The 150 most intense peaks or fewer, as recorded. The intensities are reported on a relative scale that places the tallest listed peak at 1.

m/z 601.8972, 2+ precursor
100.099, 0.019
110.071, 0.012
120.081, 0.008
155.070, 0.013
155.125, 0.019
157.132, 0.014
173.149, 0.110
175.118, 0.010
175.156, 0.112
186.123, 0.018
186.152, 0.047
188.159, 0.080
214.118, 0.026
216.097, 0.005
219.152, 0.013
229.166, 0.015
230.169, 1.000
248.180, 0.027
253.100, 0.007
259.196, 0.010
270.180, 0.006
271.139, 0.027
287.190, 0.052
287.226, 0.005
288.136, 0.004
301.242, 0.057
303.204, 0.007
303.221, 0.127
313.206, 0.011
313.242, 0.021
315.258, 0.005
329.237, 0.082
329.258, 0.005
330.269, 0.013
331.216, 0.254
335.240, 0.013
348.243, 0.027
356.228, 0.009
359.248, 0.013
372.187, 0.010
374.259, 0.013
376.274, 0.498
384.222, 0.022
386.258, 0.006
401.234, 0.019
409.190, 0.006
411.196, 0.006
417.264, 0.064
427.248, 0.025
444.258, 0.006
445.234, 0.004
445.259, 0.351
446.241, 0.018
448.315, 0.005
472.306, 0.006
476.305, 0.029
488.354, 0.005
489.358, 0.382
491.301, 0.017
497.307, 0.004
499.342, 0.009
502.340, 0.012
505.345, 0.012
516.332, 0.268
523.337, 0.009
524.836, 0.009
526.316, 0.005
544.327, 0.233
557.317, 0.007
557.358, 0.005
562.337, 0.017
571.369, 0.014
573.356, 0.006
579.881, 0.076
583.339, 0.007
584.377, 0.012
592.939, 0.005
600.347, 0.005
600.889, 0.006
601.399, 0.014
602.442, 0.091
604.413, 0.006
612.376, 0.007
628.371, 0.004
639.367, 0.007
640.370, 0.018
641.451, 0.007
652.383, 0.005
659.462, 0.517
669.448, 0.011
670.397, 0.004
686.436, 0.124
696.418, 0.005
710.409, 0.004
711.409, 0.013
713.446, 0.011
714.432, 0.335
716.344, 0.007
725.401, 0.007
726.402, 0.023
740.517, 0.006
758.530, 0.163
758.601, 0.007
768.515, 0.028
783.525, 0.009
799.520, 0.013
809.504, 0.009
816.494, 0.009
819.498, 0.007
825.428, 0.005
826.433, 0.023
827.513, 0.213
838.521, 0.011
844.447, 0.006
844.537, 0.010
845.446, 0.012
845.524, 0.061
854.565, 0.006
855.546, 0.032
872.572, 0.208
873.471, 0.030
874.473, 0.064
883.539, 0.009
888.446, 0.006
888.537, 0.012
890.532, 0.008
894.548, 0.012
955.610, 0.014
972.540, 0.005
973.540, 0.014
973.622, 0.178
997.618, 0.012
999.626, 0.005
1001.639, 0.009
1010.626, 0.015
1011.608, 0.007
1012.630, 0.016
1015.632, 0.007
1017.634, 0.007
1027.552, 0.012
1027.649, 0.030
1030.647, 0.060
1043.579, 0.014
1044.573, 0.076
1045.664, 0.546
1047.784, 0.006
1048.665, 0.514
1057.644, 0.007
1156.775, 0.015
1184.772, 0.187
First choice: (tmt)-TNVGILK(tmt)
Confidence: strong
Competing matches: none
Formula: C49[13C]8H101N11[15N]2O14
Mass error: -0.1 ppm
Bond coverage: 5 of 6
From protein: Desmoglein-1 (DSG1, Q02413)
Protein positions: 326-332
Protein's organism: Homo sapiens
Neutral mass: 1201.780 Da
Residues whose order the peaks leave open: G4-I5
Fragment ions: 186.123 is int(NV-CO), 214.118 is int(NV), 230.169 is cleaved tag, 270.180 is int(VGI), 271.139 is int(NVG), 303.221 is a1, 331.216 is b1, 359.248 is y1-NH3, 376.274 is y1, 384.222 is int(NVGI), 417.264 is a2, 427.248 is b2-H2O, 445.259 is b2, 489.358 is y2, 516.332 is a3, 526.316 is b3-H2O, 544.327 is b3, 583.339 is b4-H2O, 641.451 is y4-H2O, 659.462 is y4, 686.436 is a5, 696.418 is b5-H2O, 714.432 is b5, 758.530 is y5, 799.520 is a6, 809.504 is b6-H2O, 827.513 is b6, 855.546 is y6-NH3, 872.572 is y6

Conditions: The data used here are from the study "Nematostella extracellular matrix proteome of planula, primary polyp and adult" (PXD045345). The biological material was derived from Nematostella vectensis. Sample conditions: material: decellularized mesoglea (extracellular matrix). Cleavage enzyme: trypsin. For these measurements the instrument was Q Exactive.